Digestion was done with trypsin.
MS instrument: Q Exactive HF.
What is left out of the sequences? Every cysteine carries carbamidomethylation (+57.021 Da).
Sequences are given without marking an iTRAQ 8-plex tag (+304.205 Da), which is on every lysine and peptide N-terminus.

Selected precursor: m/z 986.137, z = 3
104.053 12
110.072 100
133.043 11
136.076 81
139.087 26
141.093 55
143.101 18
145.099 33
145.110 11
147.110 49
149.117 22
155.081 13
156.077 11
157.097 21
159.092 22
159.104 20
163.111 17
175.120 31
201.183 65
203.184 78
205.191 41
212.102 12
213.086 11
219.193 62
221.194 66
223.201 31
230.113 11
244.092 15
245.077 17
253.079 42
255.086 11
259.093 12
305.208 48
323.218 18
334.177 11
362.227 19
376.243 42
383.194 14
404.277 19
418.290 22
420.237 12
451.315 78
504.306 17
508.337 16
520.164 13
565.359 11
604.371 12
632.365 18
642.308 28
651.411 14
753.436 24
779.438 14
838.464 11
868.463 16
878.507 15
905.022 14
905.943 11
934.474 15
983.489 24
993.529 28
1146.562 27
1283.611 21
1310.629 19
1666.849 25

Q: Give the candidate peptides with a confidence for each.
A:
#1 AQQFVDMADYTVHYDDGSTGK 99%

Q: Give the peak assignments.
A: 451.315 -> y1, 508.337 -> y2, 753.436 -> y5, 868.463 -> y6, 983.489 -> y7, 1146.562 -> y8, 1283.611 -> y9, 642.308 -> y9²⁺, 504.306 -> b2, 632.365 -> b3, 779.438 -> b4, 878.507 -> b5, 993.529 -> b6, 1310.629 -> b9, 905.943 -> b13²⁺, 604.371 -> a3, 104.053 -> imm(M), 110.072 -> imm(H), 136.076 -> imm(Y)

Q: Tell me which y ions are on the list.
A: y1, y2, y5, y6, y7, y8 and y9.

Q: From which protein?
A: Neutral ceramidase (C7M84_015850, A0A423U9J7), residues 368 to 388.

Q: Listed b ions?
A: b2, b3, b4, b5, b6, b9 and b13.

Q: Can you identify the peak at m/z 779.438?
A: At m/z 779.438 the ion is b4, which denotes the first 4 residues (AQQF), charge 1+.